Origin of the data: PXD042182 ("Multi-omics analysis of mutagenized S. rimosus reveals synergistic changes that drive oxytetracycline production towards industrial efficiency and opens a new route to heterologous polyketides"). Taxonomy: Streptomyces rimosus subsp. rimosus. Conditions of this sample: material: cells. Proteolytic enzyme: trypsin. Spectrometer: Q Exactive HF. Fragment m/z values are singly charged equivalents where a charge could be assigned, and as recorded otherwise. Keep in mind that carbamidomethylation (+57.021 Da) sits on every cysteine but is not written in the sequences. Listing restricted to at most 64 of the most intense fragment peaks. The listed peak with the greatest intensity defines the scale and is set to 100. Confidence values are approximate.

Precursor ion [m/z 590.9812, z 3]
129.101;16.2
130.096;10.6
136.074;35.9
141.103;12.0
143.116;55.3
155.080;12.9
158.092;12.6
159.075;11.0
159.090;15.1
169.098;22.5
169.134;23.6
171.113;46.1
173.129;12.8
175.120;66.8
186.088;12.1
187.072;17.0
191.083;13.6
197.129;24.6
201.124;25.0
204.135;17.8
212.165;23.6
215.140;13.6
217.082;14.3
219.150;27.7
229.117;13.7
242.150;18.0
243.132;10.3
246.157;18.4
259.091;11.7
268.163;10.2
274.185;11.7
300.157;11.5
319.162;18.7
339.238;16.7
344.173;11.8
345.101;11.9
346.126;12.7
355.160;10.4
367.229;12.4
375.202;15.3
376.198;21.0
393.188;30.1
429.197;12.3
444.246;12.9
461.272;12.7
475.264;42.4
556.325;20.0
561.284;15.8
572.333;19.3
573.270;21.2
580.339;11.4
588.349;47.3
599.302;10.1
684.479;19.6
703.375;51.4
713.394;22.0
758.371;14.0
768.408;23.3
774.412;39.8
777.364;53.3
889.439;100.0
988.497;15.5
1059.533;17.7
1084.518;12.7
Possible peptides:
#1 GLEELGLAVDADLNSVR | 0.99
Mods: none
Chemical formula: C75H127N21O28
Monoisotopic mass: 1769.9159 Da
Mass error: +3.3 ppm
Share of listed intensity explained: 40%
Cleavages seen: 13 of 16
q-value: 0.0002
Protein match: Acetate kinase (ackA, A0ABY3Z043)
Residues: 350-366
Neutral mass: 1769.922 Da
Matched peaks:
y(1) 175.120
y(2) 274.185
y(4) 475.264
y(5) 588.349
y(6) 703.375
y(7) 774.412
y(8) 889.439
y(9) 988.497
y(10) 1059.533
b(2) 171.113
b(3) 300.157
b(4) 429.197
b(6) 599.302
y(1)-NH3 158.092
a(2) 143.116
int GLA 242.150